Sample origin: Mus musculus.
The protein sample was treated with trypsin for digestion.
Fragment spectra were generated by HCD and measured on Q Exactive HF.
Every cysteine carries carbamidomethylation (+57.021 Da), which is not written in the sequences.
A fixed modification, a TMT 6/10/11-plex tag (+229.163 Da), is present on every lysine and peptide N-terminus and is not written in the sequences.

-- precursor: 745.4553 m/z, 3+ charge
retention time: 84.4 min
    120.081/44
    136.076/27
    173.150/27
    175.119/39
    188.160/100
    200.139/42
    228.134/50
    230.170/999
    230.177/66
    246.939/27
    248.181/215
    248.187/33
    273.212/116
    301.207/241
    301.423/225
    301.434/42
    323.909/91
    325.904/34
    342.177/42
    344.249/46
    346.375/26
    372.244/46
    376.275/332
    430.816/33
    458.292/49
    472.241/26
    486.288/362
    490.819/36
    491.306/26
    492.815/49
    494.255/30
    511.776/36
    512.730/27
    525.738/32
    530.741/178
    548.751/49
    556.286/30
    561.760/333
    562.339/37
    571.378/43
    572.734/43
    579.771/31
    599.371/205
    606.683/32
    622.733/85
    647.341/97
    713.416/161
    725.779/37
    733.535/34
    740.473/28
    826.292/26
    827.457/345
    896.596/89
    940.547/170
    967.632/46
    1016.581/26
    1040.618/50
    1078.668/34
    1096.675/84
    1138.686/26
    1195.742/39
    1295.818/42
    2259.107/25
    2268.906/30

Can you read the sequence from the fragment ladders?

The precursor ion at m/z 745.4553 carries charge 3+, so its neutral mass is 2233.344 Da.

y-ion ladder, read starting at the C-terminus, from H2O plus a proton (19.018):
y1 376.275: +357.257 = K(+229.16)
y2 733.535: +357.260 = K(+229.16)
y3 896.596: +163.061 = Y
y4 967.632: +71.036 = A
y5 1096.675: +129.043 = E
y6 1195.742: +99.067 = V
Beyond the last y ion, up to the whole peptide (MH+): 1038.61 = a gap, left open

Start at 1.007 (a proton) and follow the b series from the N-terminus:
b1 301.207: +300.200 = A with the terminal +229.16
b2 372.244: +71.037 = A
b3 486.288: +114.044 = N
b4 599.371: +113.083 = L/I
b5 713.416: +114.045 = N
b6 827.457: +114.041 = N
b7 940.547: +113.090 = L/I
b9 1138.686: +198.139 = perhaps V + V

b 940.547 plus y 1195.742 differs from the neutral mass plus two protons by 99.07 = V

The spectrum is assigned to AANLNNLVVEAYKK, calculated mass 2233.340 Da. Telling L from I takes more than these masses.

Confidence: 99%
Annotation:
tag ion	230.17
b3	486.29
b6	827.46
y1	376.28
b1	301.21
b4	599.37
b7	940.55
b5	713.42
a1	273.21
y3	896.60
y5	1096.68
int. NL	228.13
a3	458.29
y4	967.63
b2	372.24
a2	344.25
a4	571.38
int. NL-CO	200.14
int. NLN	342.18
y6	1195.74
y2	733.54
y5-H2O	1078.67
imm. Y	136.08
b9	1138.69